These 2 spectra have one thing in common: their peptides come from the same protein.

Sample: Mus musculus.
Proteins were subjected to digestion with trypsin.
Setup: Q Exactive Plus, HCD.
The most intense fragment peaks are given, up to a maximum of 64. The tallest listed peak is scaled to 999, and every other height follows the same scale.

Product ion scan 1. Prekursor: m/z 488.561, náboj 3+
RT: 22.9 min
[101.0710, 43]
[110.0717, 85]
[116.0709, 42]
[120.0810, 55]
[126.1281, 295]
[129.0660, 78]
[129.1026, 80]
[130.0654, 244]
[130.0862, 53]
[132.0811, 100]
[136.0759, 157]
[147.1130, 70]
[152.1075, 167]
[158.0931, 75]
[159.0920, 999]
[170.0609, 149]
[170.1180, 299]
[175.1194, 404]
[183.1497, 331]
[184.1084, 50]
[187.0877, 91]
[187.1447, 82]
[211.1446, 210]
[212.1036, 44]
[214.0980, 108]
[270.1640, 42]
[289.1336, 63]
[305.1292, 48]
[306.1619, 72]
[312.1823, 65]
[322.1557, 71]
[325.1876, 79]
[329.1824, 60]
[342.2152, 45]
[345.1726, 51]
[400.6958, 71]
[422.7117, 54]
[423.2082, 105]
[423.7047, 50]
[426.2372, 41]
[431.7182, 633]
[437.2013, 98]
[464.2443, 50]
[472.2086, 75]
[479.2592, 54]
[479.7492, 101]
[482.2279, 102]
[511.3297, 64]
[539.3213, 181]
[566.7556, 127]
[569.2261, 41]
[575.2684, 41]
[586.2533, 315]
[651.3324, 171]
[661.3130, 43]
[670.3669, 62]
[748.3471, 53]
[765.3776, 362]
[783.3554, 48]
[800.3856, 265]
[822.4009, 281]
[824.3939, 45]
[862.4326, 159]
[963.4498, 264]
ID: GAWWYK[hydroxyisobutyryl]NC[Carbamidomethyl]HR [0.90]
Peak assignments: 101.0710 a2; 110.0717 H immonium; 129.0660 b2; 136.0759 Y immonium; 158.0931 y1-NH3; 159.0920 W immonium; 175.1194 y1; 312.1823 y2; 400.6958 y5²⁺; 472.2086 y3; 482.2279 y6²⁺; 566.7556 y7-NH3²⁺; 569.2261 y4-NH3; 575.2684 y7²⁺; 586.2533 y4; 783.3554 y5-NH3; 800.3856 y5; 963.4498 y6

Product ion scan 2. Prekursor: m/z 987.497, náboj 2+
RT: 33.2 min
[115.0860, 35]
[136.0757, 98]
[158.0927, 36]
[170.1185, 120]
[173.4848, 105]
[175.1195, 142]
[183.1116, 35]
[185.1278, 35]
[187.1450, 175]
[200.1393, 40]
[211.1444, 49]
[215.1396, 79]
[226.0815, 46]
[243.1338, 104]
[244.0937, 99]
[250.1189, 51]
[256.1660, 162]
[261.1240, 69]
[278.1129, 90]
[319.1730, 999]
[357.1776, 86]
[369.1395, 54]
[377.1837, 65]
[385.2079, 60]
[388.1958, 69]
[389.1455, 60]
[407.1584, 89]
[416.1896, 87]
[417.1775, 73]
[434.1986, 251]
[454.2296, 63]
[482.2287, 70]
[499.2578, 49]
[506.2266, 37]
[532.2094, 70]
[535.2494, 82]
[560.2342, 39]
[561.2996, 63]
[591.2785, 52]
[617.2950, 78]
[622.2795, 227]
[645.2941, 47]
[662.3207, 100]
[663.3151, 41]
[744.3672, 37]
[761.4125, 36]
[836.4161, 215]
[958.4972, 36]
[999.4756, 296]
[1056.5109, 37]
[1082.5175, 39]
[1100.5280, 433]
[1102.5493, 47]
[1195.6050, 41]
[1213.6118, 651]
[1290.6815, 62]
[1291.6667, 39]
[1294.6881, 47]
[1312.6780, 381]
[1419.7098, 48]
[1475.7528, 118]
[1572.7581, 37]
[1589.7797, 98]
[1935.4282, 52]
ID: AAIENYVLTYK[hydroxyisobutyryl]STDGSR [0.90]
Peak assignments: 115.0860 a2; 136.0757 Y immonium; 158.0927 y1-NH3; 175.1195 y1; 185.1278 int AI; 187.1450 int LT-CO; 215.1396 int LT; 226.0815 int EN-H2O; 243.1338 int IE; 244.0937 int EN; 250.1189 int NY-CO; 256.1660 b3; 278.1129 int NY; 319.1730 y3; 357.1776 int IEN; 377.1837 int NYV; 385.2079 b4; 389.1455 int ENY-H2O; 407.1584 int ENY; 416.1896 y4-H2O; 417.1775 y4-NH3; 434.1986 y4; 482.2287 b5-NH3; 499.2578 b5; 506.2266 int ENYV; 535.2494 y5; 622.2795 y6; 645.2941 b6-NH3; 662.3207 b6; 744.3672 b7-NH3; 836.4161 y7; 958.4972 b9-NH3; 999.4756 y8; 1082.5175 y9-H2O; 1100.5280 y9; 1195.6050 y10-H2O; 1213.6118 y10; 1294.6881 y11-H2O; 1312.6780 y11; 1475.7528 y12; 1572.7581 y13-NH3; 1589.7797 y13

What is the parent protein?
Tenascin-R (Tnr, Q8BYI9).

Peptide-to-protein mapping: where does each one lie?
AAIENYVLTYKSTDGSR (1066-1082), GAWWYKNCHR (1296-1305).

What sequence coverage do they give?
27 of its 1358 residues (2%).